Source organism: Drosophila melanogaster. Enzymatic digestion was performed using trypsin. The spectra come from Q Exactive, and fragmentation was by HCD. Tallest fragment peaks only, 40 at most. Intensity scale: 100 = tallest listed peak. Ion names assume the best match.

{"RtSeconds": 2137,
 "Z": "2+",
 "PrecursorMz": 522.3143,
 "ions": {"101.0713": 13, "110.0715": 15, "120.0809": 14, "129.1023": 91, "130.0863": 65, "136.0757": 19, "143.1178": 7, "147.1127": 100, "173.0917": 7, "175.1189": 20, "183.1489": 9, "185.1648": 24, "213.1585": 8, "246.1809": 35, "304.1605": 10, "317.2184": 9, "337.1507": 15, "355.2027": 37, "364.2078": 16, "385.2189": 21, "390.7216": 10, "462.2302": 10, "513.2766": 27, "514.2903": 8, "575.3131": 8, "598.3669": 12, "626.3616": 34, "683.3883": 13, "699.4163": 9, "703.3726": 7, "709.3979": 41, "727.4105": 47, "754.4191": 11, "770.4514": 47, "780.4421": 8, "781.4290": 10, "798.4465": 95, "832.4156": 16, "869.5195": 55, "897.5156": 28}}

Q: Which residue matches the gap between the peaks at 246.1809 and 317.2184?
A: The residue mass of alanine (A) is 71.0371, which matches the gap of 71.0375.

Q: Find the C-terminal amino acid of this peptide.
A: The residue is lysine (K).

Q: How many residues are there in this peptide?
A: 10 amino acid residues.

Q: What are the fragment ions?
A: 147.1127 = y(1), 246.1809 = y(2), 317.2184 = y(3), 385.2189 = b(3), 513.2766 = b(5), 626.3616 = b(6), 727.4105 = b(7), 364.2078 = b(7)^2, 798.4465 = b(8), 897.5156 = b(9), 129.1023 = y(1)-H2O, 130.0863 = y(1)-NH3, 709.3979 = b(7)-H2O, 355.2027 = b(7)-H2O^2, 780.4421 = b(8)-H2O, 390.7216 = b(8)-H2O^2, 598.3669 = a(6), 699.4163 = a(7), 770.4514 = a(8), 869.5195 = a(9), 173.0917 = int(TA)

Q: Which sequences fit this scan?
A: RLDAGLTAVK (confidence 0.99)

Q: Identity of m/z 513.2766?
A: m/z: 513.2766 | Ion: b(5) | Description: the first 5 residues (RLDAG), charge 1+

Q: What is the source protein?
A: Regulatory protein zeste (apt-RB, D3DMD0), residues 122 to 131 (shared; other genes: 1).

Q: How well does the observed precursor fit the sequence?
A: The calculated m/z equals 522.3140; accordingly, the error equals +0.5 ppm.

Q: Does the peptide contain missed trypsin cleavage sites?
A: 1 altogether: after R1.